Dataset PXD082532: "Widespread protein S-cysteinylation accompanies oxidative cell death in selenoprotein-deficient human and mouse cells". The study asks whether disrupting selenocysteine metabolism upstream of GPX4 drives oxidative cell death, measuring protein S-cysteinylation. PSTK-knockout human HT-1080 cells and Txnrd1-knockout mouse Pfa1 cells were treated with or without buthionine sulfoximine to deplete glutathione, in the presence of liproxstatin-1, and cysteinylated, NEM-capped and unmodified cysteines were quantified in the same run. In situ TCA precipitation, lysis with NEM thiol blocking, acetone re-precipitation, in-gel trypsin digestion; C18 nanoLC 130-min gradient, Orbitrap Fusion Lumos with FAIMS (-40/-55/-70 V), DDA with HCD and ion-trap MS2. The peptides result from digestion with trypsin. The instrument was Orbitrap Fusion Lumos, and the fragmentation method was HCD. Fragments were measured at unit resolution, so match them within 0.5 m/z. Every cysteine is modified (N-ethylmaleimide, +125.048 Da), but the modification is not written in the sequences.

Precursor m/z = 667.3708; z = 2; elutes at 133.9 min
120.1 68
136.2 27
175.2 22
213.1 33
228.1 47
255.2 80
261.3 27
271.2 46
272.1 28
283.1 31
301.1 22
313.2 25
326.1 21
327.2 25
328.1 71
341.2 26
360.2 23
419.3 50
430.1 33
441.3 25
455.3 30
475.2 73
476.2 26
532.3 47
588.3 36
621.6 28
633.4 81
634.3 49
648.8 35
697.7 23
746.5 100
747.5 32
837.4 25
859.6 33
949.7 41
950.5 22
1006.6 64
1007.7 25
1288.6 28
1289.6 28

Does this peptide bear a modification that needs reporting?
No, nothing to report.

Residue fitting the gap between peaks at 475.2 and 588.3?
Gap 113.1: leucine or isoleucine (L/I), residue mass 113.1.

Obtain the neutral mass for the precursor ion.
It comes to 1332.727 Da, via (m/z − 1.00728) × 2.

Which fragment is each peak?
175.2 [y1+] | 419.3 [y3+] | 532.3 [y4+] | 633.4 [y5+] | 746.5 [y6+] | 859.6 [y7+] | 1006.6 [y8+] | 328.1 [b2+] | 475.2 [b3+] | 588.3 [b4+] | 255.2 [y2-NH3+] | 120.1 [imm F] | 476.2 [b3+ isotope] | 747.5 [y6+ isotope] | 1007.7 [y8+ isotope]

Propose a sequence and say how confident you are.
CVFLLTLFPR, probability 0.99

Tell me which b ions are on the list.
b2, b3 and b4.

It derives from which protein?
Serine/threonine-protein kinase ATR (ATR, Q13535, Homo sapiens), residues 636 to 645 (shared; other genes: 1).

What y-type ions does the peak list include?
y1, y3, y4, y5, y6, y7 and y8.

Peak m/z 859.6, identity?
m/z 859.6 is y7+: the last 7 residues (LLTLFPR), charge 1+.